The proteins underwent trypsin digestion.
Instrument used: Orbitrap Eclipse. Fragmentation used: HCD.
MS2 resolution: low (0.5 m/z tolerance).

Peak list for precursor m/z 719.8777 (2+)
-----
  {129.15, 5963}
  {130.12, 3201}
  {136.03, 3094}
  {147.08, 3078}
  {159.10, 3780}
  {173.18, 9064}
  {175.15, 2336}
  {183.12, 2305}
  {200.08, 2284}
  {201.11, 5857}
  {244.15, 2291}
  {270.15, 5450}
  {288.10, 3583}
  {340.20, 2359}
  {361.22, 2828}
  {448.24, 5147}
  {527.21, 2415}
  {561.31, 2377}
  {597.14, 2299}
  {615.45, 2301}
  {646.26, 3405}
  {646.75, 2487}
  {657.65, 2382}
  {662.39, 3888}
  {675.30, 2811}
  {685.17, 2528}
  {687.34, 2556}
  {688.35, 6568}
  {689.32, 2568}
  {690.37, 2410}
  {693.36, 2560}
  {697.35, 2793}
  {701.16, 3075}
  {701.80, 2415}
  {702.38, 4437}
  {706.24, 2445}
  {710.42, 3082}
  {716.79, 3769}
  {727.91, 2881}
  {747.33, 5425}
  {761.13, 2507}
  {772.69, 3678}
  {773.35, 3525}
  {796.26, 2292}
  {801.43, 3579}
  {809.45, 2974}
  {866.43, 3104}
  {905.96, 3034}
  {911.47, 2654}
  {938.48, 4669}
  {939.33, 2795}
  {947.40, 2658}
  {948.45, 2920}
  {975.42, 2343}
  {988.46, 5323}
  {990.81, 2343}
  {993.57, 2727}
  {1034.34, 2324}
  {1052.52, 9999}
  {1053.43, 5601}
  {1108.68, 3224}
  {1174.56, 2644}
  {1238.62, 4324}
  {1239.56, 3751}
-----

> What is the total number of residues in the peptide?
It has 13 residues.

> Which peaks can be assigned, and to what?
{"1052.52": "y(9)", "173.18": "a(2)", "129.15": "y(1)-H2O", "201.11": "b(2)", "1053.43": "y(9) iso1", "270.15": "b(3)-H2O", "448.24": "y(4)", "938.48": "y(8)", "1238.62": "y(11)", "662.39": "y(6)", "1239.56": "y(11) iso1", "288.10": "b(3)", "147.08": "y(1)", "809.45": "y(7)", "361.22": "y(3)", "939.33": "y(8) iso1", "561.31": "y(5)", "183.12": "b(2)-H2O"}

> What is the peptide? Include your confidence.
#1 SLSVNEM[Oxidation]TLSTLK 99%

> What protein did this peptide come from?
Dihydropyrimidine dehydrogenase [NADP(+)] (DPYD, Q12882), residues 260 to 272.